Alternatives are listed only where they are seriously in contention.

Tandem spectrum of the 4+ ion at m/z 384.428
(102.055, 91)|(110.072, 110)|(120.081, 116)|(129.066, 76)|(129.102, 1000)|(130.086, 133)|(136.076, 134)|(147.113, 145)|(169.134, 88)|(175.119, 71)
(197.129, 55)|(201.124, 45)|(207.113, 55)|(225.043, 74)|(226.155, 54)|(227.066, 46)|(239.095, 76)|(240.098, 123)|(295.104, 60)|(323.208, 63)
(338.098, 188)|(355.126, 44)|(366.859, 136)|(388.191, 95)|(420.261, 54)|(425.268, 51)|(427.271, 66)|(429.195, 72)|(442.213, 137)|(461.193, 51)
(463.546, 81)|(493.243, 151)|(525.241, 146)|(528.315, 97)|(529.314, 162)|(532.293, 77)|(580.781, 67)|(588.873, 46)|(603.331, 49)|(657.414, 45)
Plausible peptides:
1. EQDIKDHDM(ox)M(ox)LK, probability 90%
PTMs: oxidation on M9 and oxidation on M10; Calculated monoisotopic mass: 1533.6803 Da; Precursor neutral mass: 1533.683 Da
Peak assignments: 102.06 [a1] | 110.07 [H immonium] | 129.10 [y1-H2O] | 130.09 [y1-NH3] | 147.11 [y1] | 240.10 [b2-H2O] | 355.13 [b3-H2O] | 388.19 [y9(3+)] | 429.20 [y7-CH4SO(2+)] | 461.19 [y7(2+)] | 493.24 [y8-CH4SO(2+)] | 525.24 [y8(2+)]

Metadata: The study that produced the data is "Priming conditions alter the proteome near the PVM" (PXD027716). Material from Mus musculus was analysed. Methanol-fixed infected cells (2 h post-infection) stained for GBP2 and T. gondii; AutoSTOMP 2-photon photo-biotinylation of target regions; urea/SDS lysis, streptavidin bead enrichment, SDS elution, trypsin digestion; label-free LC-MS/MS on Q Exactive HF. Recorded for this sample: strain: T. gondii ME49 expressing GFP and luciferase; material: bone marrow-derived dendritic cells; treatment: Toxoplasma gondii infection; time: 2 h post-infection. Protein cleavage by trypsin. Run on Q Exactive HF, fragmented with HCD.